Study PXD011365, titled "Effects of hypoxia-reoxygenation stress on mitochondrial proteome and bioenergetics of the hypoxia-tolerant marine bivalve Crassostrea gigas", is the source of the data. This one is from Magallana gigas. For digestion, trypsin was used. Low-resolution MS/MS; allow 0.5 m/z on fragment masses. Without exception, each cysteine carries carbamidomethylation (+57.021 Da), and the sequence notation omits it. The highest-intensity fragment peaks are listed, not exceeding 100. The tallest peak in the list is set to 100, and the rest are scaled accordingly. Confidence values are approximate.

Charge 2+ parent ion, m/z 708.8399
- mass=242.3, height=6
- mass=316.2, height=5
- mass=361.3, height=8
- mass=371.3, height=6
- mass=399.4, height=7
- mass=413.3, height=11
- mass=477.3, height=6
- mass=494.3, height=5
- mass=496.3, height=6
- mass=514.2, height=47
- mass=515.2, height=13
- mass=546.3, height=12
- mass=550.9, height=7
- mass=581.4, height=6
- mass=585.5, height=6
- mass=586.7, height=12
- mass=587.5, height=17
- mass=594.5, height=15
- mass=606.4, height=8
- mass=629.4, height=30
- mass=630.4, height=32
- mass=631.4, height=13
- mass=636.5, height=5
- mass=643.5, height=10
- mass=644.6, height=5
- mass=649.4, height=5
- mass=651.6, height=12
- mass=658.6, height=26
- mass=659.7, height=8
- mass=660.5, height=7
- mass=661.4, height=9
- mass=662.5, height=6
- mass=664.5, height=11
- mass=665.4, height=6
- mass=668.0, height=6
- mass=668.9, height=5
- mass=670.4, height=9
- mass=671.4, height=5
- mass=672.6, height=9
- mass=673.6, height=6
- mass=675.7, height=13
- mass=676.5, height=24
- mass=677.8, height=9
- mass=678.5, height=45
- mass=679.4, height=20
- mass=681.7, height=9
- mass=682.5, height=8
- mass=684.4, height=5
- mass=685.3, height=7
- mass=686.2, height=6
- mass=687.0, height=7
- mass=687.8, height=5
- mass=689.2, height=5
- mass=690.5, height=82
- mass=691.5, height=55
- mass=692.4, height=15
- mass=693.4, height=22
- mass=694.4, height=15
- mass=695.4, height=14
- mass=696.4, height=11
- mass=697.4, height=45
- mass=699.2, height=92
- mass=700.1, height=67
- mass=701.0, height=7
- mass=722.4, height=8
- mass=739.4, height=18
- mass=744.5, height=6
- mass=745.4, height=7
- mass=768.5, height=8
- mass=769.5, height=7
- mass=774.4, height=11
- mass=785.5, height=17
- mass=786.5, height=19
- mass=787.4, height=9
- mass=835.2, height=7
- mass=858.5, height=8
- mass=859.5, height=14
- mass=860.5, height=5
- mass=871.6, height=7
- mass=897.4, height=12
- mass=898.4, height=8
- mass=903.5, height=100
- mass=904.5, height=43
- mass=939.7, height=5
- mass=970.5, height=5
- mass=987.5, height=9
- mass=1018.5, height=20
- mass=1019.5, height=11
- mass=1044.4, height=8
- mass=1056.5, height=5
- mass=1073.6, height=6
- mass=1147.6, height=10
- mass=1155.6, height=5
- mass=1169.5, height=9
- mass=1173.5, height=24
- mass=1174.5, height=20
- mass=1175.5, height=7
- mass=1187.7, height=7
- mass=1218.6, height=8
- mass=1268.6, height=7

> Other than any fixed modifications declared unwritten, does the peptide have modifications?
The answer is no.

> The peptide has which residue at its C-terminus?
Arginine, written R.

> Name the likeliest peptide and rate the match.
1) TPAEDPQPGYVSR - 99%

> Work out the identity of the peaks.
- 903.5: y(8)
- 514.2: b(5)
- 678.5: y(6)
- 904.5: y(8) isotope
- 658.6: y(12)^2
- 679.4: y(6) isotope
- 1018.5: y(9)
- 739.4: b(7)
- 515.2: b(5) isotope
- 1019.5: y(9) isotope
- 1147.6: y(10)
- 661.4: y(6)-NH3
- 361.3: y(3)
- 1218.6: y(11)
- 242.3: a(3)
- 371.3: a(4)
- 496.3: b(5)-H2O
- 581.4: y(5)
- 1155.6: b(11)
- 1056.5: b(10)